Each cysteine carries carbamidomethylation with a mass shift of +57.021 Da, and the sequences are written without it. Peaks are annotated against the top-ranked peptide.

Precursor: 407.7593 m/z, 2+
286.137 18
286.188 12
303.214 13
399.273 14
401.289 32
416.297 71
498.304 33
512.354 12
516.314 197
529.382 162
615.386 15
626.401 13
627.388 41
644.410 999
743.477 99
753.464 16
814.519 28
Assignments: 303.214 (y2+ +RK), 416.297 (y3+ +L), 529.382 (y4+ +I), 644.410 (y5+ +D), 743.477 (y6+ +V), 286.137 (b3+ +AVD), 286.188 (y2-NH3+), 399.273 (y3-NH3+), 512.354 (y4-NH3+), 626.401 (y5-H2O+), 627.388 (y5-NH3+), 814.519 (precursor+), 498.304 (internal-DILR)
Top hit: AVDILRK [99%]
PTMs: none; Elemental formula: C36H67N11O10; Monoisotopic mass: 813.5072 Da; Mass error: -3.9 ppm; Protein: Elongation factor Ts (tsf, A0A3M7L7Q4); Protein positions: 37-43; Measured neutral mass: 813.504 Da; Order taken from the database: R6-K7

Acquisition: Species: Chryseobacterium nematophagum. Sample details: material: culture supernatant (secreted proteins); time: overnight culture; extract: TCA precipitation. Protease: trypsin. These spectra were measured on timsTOF HT.